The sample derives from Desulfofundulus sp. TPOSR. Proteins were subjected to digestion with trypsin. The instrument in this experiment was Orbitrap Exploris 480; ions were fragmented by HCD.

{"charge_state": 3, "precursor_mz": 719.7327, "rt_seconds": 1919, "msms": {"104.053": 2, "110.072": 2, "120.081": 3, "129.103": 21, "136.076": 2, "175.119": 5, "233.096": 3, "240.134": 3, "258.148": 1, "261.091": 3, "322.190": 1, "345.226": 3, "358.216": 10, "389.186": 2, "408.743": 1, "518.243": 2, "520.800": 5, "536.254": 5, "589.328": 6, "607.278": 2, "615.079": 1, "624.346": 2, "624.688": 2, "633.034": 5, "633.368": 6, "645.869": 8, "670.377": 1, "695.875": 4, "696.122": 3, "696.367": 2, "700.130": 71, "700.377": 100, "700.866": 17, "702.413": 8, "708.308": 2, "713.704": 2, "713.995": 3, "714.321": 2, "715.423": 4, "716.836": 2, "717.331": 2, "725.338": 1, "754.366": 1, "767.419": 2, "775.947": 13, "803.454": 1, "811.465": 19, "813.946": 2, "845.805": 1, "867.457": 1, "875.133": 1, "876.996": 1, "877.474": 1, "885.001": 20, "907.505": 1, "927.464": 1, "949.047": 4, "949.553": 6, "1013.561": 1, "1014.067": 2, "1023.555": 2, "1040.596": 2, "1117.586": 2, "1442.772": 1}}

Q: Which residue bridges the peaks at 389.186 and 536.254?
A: Delta = 147.068; match: phenylalanine (F) (residue mass 147.068).

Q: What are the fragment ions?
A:
175.119  y1
345.226  y3
715.423  y6
358.216  y6 2+
1040.596  y9
520.800  y9 2+
589.328  y10 2+
645.869  y11 2+
702.413  y12 2+
775.947  y13 2+
811.465  y14 2+
885.001  y15 2+
949.047  y16 2+
633.034  y16 3+
1013.561  y17 2+
261.091  b2
389.186  b3
536.254  b4
754.366  b6
867.457  b7
1117.586  b9
1023.555  y9-NH3
518.243  b4-H2O
233.096  a2
696.367  internal-PLDVRD
104.053  imm. M
110.072  imm. H
120.081  imm. F
633.368  y16 3+ iso1
949.553  y16 2+ iso1
1014.067  y17 2+ iso1

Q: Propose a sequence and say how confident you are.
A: {"MEKFAFIIHPLDVRDVAR": "99%"}